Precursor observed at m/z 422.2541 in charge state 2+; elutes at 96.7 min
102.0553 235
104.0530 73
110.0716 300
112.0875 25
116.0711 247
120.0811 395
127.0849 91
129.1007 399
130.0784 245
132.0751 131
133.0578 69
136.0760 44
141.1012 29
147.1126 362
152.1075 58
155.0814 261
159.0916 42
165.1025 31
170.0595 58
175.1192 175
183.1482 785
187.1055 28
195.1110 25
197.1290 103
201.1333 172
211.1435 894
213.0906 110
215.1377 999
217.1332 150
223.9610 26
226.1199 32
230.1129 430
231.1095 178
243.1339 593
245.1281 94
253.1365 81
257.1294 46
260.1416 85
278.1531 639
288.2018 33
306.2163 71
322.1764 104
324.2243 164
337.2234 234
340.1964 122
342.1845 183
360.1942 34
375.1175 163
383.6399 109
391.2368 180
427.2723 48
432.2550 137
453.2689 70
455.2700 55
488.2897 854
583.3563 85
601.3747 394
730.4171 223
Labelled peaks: 147.1126 = y1; 278.1531 = y2; 391.2368 = y3; 488.2897 = y4; 601.3747 = y5; 730.4171 = y6; 243.1339 = b2; 453.2689 = b4; 129.1007 = y1-H2O; 260.1416 = y2-H2O; 215.1377 = a2; 342.1845 = internal-PLM; 455.2700 = internal-LPLM; 102.0553 = imm E; 104.0530 = imm M
Best candidate: LELPLMK
Posterior probability: 0.99
Formula: C39H70N8O10S | Mass error: +0.1 ppm | Explained intensity: 45% | Backbone bonds with an ion: 6 of 6 | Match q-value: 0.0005

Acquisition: The material is from Campylobacter jejuni subsp. jejuni 81116. Periplasmic extracts (TSE osmotic shock), TCA precipitation, TCEP reduction, MMTS blocking, trypsin digestion, Oasis SPE; nanoAcquity UPLC BEH C18 (160 min ACN gradient) coupled to Q Exactive; pooled samples also measured in three m/z ranges. Proteolysis: trypsin. MS instrument: Q Exactive.